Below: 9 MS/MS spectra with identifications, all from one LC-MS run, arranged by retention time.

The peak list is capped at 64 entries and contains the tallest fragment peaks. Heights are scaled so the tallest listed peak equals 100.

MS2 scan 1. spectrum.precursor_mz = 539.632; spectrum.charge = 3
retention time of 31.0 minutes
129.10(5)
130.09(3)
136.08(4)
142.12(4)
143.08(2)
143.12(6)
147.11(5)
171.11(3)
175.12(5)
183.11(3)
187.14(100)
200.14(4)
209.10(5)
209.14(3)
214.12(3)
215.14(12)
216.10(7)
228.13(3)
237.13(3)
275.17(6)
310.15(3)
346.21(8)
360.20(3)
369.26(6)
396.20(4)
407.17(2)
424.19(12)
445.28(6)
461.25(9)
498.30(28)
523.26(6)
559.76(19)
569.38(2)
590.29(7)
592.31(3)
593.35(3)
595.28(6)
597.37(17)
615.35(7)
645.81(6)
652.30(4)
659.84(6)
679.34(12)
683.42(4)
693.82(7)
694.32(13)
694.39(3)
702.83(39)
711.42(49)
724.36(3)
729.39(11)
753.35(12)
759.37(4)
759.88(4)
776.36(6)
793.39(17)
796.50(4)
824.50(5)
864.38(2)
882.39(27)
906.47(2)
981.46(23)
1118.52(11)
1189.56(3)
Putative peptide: RLVEVNINSM(ox)VAGAK [0.99]
Modified residues: oxidation on M10 | Chemical formula: C68H121N21O22S | Monoisotopic mass: 1615.8716 Da | Matched intensity: 35% | Species: Cupriavidus necator
Identified fragments:
y1-H2O	129.10
y1-NH3	130.09
y1	147.11
y2-H2O	200.14
internal VAG	228.13
y3	275.17
y4	346.21
b3	369.26
y5	445.28
b4	498.30
a5	569.38
y6	592.31
b5	597.37
y7-CH4SO	615.35
y7	679.34
a6	683.42
b6-NH3	694.39
b6	711.42
y8-CH4SO	729.39
y8-NH3	776.36
y8	793.39
a7	796.50
b7	824.50
y9	906.47

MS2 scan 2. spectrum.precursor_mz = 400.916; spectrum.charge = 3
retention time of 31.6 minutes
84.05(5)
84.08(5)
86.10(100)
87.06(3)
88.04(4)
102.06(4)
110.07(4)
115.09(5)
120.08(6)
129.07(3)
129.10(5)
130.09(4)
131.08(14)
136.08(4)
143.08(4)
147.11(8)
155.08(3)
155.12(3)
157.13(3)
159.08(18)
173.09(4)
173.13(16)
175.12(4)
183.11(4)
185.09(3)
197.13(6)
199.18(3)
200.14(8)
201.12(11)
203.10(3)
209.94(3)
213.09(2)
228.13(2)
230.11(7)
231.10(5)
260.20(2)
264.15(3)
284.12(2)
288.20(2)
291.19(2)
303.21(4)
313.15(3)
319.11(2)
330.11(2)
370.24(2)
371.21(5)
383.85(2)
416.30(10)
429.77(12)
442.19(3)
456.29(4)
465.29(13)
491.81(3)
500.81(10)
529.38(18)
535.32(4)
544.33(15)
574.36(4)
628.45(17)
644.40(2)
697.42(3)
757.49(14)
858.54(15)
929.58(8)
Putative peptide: LSAATEVLLRK [0.99]
Modified residues: none | Chemical formula: C53H97N15O16 | Monoisotopic mass: 1199.7238 Da | Matched intensity: 81% | Species: Cupriavidus necator
Identified fragments:
Imm-E-H2O	84.05
Imm-K-NH3	84.08
Imm-L/I	86.10
Imm-E	102.06
internal AA-CO	115.09
y1-H2O	129.10
y1-NH3	130.09
internal SA-CO	131.08
internal AA	143.08
y1	147.11
internal AT-H2O	155.08
internal SA	159.08
internal AT	173.09
a2	173.13
b2-H2O	183.11
y3-NH3^2	200.14
b2	201.12
internal TE-CO	203.10
internal TE-H2O	213.09
internal SAA	230.11
internal TE	231.10
y2	303.21
y6-H2O^2	370.24
y3	416.30
y7^2	429.77
y8-H2O^2	456.29
y8^2	465.29
y9-H2O^2	491.81
y9^2	500.81
y4	529.38
y10-H2O^2	535.32
y10^2	544.33
y5	628.45
y6	757.49
y7	858.54
y8	929.58

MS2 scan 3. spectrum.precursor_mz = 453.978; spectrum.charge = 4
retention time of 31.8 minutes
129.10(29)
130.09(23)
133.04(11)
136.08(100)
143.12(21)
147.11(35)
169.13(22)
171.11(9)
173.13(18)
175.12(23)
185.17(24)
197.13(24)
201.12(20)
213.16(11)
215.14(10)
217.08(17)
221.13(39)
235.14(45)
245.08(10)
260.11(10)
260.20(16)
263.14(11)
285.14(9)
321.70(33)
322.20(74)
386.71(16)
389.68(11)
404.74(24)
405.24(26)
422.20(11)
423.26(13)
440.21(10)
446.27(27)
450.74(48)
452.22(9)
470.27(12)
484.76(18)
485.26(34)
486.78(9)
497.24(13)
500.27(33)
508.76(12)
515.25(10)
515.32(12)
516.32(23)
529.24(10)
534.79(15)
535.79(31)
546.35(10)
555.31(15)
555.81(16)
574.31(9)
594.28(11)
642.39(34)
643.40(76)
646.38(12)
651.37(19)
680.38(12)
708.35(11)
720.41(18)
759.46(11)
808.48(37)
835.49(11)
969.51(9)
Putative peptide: YSIESYAVQARPEGSR [0.90]
Modified residues: none | Chemical formula: C78H121N23O27 | Monoisotopic mass: 1811.8802 Da | Matched intensity: 18%
Identified fragments:
Imm-Y	136.08
y1	175.12
y7^2	386.71
y8^2	450.74
y9^2	500.27
y10^2	535.79

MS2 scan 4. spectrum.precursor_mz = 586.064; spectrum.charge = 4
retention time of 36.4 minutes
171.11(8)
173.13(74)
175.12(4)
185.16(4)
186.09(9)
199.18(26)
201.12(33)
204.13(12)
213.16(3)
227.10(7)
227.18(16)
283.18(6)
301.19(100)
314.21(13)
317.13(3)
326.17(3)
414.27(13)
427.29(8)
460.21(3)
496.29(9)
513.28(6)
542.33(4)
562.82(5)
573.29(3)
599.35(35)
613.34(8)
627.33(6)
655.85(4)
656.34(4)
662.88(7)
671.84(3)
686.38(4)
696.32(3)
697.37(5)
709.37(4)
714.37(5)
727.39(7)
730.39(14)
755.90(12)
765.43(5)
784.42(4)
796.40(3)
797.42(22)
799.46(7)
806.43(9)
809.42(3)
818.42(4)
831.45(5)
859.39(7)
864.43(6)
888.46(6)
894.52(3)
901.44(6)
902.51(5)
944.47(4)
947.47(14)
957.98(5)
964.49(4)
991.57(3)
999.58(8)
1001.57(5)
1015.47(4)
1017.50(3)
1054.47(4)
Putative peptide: TVILIGHAGHPEVEGTMGQIPGK [0.99]
Modified residues: none | Chemical formula: C103H169N29O31S | Monoisotopic mass: 2340.2260 Da | Matched intensity: 77% | Species: Cupriavidus necator
Identified fragments:
internal IG	171.11
a2	173.13
internal VI-CO	185.16
internal GQ	186.09
internal IL-CO	199.18
b2	201.12
y2	204.13
internal VI	213.16
internal PE	227.10
internal IL	227.18
y3-H2O	283.18
y3	301.19
b3	314.21
internal MGQ	317.13
internal PEV	326.17
y4	414.27
b4	427.29
y5	542.33
y6	599.35
b12^2	613.34
b13^2	662.88
y13^2	671.84
y21^3	714.37
b14^2	727.39
y7	730.39
b15^2	755.90
b16-H2O^2	797.42
b16^2	806.43
y9	888.46
y18^2	901.44
y19^2	957.98
b19^2	964.49
b10	999.58
y10	1017.50

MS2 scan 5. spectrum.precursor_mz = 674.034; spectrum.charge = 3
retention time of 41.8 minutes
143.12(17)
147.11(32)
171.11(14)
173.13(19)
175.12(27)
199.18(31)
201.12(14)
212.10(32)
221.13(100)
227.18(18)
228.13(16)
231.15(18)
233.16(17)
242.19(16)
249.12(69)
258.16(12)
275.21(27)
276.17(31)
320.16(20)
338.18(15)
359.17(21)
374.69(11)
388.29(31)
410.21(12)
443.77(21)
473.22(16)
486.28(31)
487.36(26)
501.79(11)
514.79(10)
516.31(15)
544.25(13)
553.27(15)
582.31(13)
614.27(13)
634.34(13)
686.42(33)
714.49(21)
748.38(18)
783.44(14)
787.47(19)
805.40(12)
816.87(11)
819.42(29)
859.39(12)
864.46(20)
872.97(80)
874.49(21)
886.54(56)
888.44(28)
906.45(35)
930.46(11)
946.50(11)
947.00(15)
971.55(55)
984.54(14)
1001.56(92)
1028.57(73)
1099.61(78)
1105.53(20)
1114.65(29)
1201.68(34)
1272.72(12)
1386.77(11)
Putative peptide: KFPNFNASLDGDNLVLKK [0.99]
Modified residues: none | Chemical formula: C92H146N24O27 | Monoisotopic mass: 2019.0789 Da | Matched intensity: 51%
Identified fragments:
y1	147.11
internal SL-CO	173.13
internal SL	201.12
internal PN	212.10
internal NL	228.13
internal LK	242.19
b2-H2O	258.16
y2	275.21
b2	276.17
internal FPN	359.17
b6^2	374.69
y3	388.29
b7^2	410.21
y8^2	443.77
internal PNFN	473.22
y4	487.36
internal PNFNA	544.25
y16^3	582.31
b5	634.34
y6	714.49
b6	748.38
b7	819.42
y16^2	872.97
y8	886.54
b8-H2O	888.44
b8	906.45
y17^2	946.50
y17^2 isotope	947.00
y9-NH3	984.54
y9	1001.56
y10	1114.65
y11	1201.68
y12	1272.72
y13	1386.77

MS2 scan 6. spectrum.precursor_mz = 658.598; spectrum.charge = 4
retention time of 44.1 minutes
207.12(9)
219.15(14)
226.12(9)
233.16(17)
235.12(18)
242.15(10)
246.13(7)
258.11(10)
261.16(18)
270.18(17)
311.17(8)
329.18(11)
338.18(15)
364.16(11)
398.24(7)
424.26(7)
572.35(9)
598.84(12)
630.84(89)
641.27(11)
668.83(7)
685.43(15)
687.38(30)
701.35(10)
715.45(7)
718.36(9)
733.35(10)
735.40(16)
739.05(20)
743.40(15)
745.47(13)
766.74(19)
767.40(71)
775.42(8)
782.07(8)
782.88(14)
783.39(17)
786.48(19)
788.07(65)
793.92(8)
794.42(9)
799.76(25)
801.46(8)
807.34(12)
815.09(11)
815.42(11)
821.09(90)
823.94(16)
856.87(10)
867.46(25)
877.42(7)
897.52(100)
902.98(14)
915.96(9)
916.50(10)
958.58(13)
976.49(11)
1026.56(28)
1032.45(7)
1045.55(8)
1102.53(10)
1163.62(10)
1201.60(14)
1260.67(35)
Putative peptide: AVVFLRDPM(ox)TPQPHEPDINALVR [0.99]
Modified residues: oxidation on M9 | Chemical formula: C117H187N33O34S | Monoisotopic mass: 2630.3639 Da | Matched intensity: 54% | Species: Cupriavidus necator
Identified fragments:
internal PH-CO	207.12
internal PQ	226.12
internal FL-CO	233.16
internal PH	235.12
internal FL	261.16
b3	270.18
internal PHE	364.16
internal NALV	398.24
y5	572.35
y11^2	630.84
y6	685.43
y18^3	701.35
y19^3	739.05
y13^2	743.40
y20^3	788.07
y14^2	793.92
y14^2 isotope	794.42
b7	801.46
y21^3	821.09
y8	897.52
y16^2	915.96
y9	1026.56
b9	1045.55
y10	1163.62
y11	1260.67
Probable co-eluting peptide: GLASLC(cam)IGGGM(ox)GVALAVERK/3 at m/z 659.02, with b3 242.15, b4 329.18, y6 715.45, y7 786.48

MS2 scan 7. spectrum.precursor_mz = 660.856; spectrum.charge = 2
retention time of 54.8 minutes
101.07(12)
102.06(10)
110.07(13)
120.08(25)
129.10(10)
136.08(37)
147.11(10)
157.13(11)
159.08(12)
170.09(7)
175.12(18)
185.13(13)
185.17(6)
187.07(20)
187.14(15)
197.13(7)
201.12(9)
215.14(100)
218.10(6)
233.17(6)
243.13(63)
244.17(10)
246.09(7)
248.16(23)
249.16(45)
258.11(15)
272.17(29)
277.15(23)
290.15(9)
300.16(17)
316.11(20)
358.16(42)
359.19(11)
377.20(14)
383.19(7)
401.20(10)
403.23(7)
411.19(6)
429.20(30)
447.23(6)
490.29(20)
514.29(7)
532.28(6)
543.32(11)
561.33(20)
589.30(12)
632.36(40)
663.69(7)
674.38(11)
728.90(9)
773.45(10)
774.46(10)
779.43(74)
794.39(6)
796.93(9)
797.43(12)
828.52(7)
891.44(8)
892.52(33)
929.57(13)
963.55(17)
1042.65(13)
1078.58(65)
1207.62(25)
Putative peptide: IEDALFAALETK [0.99]
Modified residues: none | Chemical formula: C60H97N13O20 | Monoisotopic mass: 1319.6973 Da | Matched intensity: 65% | Species: Cupriavidus necator
Identified fragments:
Imm-E	102.06
Imm-F	120.08
y1-H2O	129.10
y1	147.11
internal AL-CO	157.13
internal DA-CO	159.08
internal AL	185.13
internal DA	187.07
a2	215.14
b2	243.13
y2	248.16
internal FAA	290.15
internal DAL	300.16
internal EDA	316.11
b3	358.16
y3-H2O	359.19
y3	377.20
a4	401.20
internal ALFA	403.23
b4-H2O	411.19
b4	429.20
internal DALF	447.23
y4	490.29
y5-H2O	543.32
y5	561.33
y6	632.36
y7	779.43
y8	892.52
y9	963.55
y10	1078.58
y11	1207.62

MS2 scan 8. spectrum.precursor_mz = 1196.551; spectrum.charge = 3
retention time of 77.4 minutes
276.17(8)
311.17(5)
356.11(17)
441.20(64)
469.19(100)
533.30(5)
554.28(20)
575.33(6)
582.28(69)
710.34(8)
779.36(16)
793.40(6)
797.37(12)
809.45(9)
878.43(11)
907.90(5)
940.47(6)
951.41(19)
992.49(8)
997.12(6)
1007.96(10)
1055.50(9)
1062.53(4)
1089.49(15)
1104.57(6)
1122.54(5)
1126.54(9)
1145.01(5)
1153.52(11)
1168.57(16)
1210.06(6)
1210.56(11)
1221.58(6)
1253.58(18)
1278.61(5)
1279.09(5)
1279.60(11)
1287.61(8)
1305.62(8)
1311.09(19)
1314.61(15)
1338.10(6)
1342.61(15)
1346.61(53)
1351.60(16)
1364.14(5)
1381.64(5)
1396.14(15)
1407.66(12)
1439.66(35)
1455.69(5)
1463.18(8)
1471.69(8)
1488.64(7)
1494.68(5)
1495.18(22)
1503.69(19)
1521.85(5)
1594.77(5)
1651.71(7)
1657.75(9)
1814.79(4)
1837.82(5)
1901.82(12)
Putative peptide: LLPSDGTYFQC(cam)VDYSAISDLSEADFAM(ox)WLTR [0.90]
Modified residues: carbamidomethylation on C11 and oxidation on M27 | Chemical formula: C160H235N37O53S2 | Monoisotopic mass: 3586.6272 Da | Matched intensity: 11% | Species: Cupriavidus necator
Identified fragments:
y2	276.17
y4	575.33
y6	793.40
y7	940.47
y8	1055.50
y9-CH4SO	1062.53
b10	1122.54
y9	1126.54
y11-CH4SO	1278.61
y11	1342.61
b12	1381.64
y12	1455.69
y14	1657.75

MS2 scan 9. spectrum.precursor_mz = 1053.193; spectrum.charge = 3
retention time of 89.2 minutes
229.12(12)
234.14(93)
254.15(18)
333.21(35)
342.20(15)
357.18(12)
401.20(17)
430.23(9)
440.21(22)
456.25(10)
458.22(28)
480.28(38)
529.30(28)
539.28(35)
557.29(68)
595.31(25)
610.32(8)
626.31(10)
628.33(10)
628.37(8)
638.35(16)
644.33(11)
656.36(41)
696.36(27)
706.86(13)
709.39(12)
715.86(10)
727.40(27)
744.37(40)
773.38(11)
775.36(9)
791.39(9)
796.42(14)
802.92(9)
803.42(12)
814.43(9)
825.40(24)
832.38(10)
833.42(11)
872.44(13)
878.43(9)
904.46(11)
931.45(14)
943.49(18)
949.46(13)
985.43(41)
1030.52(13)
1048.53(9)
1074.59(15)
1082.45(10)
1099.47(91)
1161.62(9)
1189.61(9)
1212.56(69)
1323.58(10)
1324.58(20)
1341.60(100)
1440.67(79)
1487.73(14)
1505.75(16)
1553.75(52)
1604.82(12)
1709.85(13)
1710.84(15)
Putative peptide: VTAEGVVASFIDGTTGVLVELNC(cam)ETDFVSK [0.99]
Modified residues: carbamidomethylation on C23 | Chemical formula: C138H221N33O49S | Monoisotopic mass: 3156.5537 Da | Matched intensity: 82% | Species: Cupriavidus necator
Identified fragments:
internal ID	229.12
y2	234.14
b3-H2O	254.15
y3	333.21
internal LVE	342.20
internal ELN	357.18
b4	401.20
a5	430.23
b5-H2O	440.21
internal VELN	456.25
b5	458.22
y4	480.28
a6	529.30
b6-H2O	539.28
b6	557.29
y5	595.31
b7-H2O	638.35
b7	656.36
y6	696.36
b8-H2O	709.39
b8	727.40
b9-H2O	796.42
b9	814.43
y7	825.40
b10-H2O	943.49
y8	985.43
b11	1074.59
y9-NH3	1082.45
y9	1099.47
a12	1161.62
b12	1189.61
y10	1212.56
y11-H2O	1323.58
y11-NH3	1324.58
y11	1341.60
y12	1440.67
b16-H2O	1487.73
b16	1505.75
y13	1553.75
b17	1604.82
y15	1709.85
y15 isotope	1710.84

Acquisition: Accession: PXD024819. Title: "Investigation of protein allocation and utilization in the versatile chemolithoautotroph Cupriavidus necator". Species: Cupriavidus necator H16. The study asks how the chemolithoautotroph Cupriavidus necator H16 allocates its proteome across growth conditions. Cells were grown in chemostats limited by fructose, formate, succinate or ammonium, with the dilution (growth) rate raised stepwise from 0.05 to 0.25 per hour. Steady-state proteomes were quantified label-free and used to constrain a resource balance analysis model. Sample conditions: strain: H16 (DSM 428); genome: GCA_000009285.2; material: whole cells; setting: chemostat steady state; medium: minimal medium, ammonium limitation (fructose carbon source); dilution rate: 0.25 per hour. Protein digestion was performed with trypsin. Instrument used: Q Exactive HF. Fragmentation used: HCD.